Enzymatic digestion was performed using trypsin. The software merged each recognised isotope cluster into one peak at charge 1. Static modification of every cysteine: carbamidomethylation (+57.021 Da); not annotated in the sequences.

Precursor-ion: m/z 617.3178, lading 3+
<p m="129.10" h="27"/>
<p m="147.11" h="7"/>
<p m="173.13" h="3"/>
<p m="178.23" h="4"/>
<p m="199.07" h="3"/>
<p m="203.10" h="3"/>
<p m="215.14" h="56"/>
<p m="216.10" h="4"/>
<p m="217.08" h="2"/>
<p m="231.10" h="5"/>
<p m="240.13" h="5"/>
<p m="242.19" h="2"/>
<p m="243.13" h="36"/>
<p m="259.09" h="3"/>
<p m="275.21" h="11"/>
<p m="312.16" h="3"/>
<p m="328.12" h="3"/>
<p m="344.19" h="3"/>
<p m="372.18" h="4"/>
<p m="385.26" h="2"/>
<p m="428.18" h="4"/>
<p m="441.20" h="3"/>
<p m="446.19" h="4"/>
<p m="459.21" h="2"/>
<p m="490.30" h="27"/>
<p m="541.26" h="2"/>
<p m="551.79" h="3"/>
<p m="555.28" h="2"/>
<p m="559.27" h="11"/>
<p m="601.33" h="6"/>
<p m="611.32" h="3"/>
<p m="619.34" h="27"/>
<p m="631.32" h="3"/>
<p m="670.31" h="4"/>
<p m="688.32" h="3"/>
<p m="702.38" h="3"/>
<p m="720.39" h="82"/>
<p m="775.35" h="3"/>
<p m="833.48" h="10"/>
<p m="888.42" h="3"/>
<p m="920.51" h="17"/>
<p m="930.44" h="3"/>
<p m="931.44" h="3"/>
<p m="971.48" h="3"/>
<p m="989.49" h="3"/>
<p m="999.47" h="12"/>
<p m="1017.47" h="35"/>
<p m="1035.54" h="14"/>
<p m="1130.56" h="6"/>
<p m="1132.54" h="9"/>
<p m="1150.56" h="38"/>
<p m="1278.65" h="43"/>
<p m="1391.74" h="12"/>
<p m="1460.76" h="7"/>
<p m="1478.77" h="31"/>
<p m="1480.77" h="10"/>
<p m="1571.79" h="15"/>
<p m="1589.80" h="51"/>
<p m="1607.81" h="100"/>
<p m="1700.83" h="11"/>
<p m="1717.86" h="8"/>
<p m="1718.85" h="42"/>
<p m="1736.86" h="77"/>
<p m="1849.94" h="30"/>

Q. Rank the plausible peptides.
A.
1) LEESLKDDSLTESQKK (0.99)

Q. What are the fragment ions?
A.
y14 1607.81
y6 720.39
y15 1736.86
a2 215.14
y14-H2O 1589.80
y11 1278.65
y15-H2O 1718.85
y10 1150.56
b2 243.13
b9 1017.47
y13 1478.77
precursor 1849.94
y4 490.30
y1-H2O 129.10
y5 619.34
y8 920.51
y9 1035.54
y12 1391.74
b9-H2O 999.47
y2 275.21
y7 833.48
y1 147.11
y13-H2O 1460.76
b10 1130.56
y5-H2O 601.33
int(TE) 231.10
int(KDDS) 446.19
int(SQ) 216.10
b3 372.18
b4-H2O 441.20
precursor-H2O+++ 611.32
int(TE-CO) 203.10
int(EE) 259.09
y6-H2O 702.38
y11-NH3++ 631.32
int(ES-H2O) 199.07
int(SQK) 344.19
b8 13C 931.44
b8 930.44
b4 459.21
int(ES) 217.08
int(LK) 242.19
y3-H2O 385.26